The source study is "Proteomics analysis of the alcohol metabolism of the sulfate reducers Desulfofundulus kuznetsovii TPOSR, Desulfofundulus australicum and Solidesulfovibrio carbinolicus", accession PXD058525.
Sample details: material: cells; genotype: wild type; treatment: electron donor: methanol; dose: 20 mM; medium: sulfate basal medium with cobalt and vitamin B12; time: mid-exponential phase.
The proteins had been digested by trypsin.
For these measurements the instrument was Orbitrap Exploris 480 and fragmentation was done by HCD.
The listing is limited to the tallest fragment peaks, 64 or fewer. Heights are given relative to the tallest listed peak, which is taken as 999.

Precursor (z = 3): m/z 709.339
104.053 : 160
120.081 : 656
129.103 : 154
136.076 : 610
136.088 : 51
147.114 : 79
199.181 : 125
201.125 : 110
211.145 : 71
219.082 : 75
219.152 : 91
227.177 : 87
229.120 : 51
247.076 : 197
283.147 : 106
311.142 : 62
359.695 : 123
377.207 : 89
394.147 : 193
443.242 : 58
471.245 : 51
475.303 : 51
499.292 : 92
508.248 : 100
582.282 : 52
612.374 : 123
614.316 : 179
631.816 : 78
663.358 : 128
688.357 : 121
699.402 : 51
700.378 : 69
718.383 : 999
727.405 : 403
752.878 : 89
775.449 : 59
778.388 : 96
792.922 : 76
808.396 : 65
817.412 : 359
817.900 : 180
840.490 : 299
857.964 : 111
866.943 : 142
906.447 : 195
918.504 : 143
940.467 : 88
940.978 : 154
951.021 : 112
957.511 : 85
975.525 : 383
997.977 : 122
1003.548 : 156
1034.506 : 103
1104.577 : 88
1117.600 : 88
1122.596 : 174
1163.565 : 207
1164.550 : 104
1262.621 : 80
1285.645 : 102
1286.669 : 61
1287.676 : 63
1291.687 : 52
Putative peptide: MDFVEELVEQGADGMATRK [0.99]
Chemical formula: C89H144N24O32S2
Backbone bonds with an ion: 14 of 18
Protein: Transcriptional regulator (C3Y92_02630, A0A4V0YQG2)
Residues: 117-135
Observed mass: 2124.995 Da
Residues the ladder does not order: G11-A12, G14-M15, A16-R18
Peak labels: Imm-M 104.05, Imm-F 120.08, y1-H2O 129.10, y1 147.11, a2 219.08, b2 247.08, b3 394.15, int(VEEL) 471.25, y4 475.30, y11++ 582.28, y12++ 631.82, y6 663.36, y13++ 688.36, y14++ 752.88, y7 778.39, y15-H2O++ 808.40, y15++ 817.41, y16++ 866.94, y9 906.45, y17++ 940.47, y18++ 997.98, y10 1034.51, y11 1163.57, y12 1262.62
Another precursor seems to contribute: DIKEQIIYFGTVPLMTEK (3+, m/z 709.05): b2 229.12, y3 377.21, y4 508.25, b5 614.32, y6 718.38, b6 727.41, b7 840.49, y8 918.50, y9 975.53, b8 1003.55, y10 1122.60